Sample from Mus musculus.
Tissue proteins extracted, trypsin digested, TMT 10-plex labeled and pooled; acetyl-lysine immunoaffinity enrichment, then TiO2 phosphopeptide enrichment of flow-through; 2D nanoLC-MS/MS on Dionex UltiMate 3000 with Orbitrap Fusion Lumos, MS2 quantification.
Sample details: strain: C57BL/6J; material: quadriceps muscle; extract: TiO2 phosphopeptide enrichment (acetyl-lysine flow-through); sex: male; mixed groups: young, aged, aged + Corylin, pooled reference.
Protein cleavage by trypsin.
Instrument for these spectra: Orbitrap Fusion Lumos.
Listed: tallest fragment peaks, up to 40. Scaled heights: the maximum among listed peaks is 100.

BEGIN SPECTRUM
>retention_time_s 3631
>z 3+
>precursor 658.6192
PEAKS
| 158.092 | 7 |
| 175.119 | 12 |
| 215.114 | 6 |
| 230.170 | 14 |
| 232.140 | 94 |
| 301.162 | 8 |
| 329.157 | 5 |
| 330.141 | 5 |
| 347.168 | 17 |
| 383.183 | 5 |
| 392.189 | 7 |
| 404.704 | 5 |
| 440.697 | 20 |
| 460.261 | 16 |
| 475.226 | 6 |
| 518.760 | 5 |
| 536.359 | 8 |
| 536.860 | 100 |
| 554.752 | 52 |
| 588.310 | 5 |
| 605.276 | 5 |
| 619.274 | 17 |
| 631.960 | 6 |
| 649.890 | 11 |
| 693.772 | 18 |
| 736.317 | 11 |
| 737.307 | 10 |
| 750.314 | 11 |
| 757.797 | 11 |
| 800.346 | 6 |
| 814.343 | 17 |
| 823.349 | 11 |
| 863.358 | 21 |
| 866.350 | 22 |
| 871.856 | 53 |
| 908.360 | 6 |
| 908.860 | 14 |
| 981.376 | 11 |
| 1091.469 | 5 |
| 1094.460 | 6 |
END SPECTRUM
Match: (+229.16)-TEC(+45.99)RDIDEC(+45.99)LQN(+0.98)GR (0.99)
Formula: C73[13C]4H129N22[15N]O29S4
Error: +2.2 ppm
Share of listed intensity explained: 70%
Backbone bonds with an ion: 11 of 13
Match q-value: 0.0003
Protein match: Fibrillin-1 (Fbn1, Q61554)
Taxon: Mus musculus
Measured neutral mass: 1972.836 Da
Residues whose order the peaks leave open: T1-E2, C3-R4
Marked peaks: {"175.119": "y1", "232.140": "y2", "347.168": "y3", "475.226": "y4", "588.310": "y5", "737.307": "y6", "866.350": "y7", "981.376": "y8", "1094.460": "y9", "757.797": "y12^2", "460.261": "b2", "383.183": "b4^2", "440.697": "b5^2", "554.752": "b7^2", "619.274": "b8^2", "693.772": "b9^2", "750.314": "b10^2", "814.343": "b11^2", "871.856": "b12^2", "158.092": "y1-NH3", "215.114": "y2-NH3", "329.157": "y3-H2O", "330.141": "y3-NH3", "863.358": "b5-NH3", "1091.469": "b7-NH3", "230.170": "whole tag"}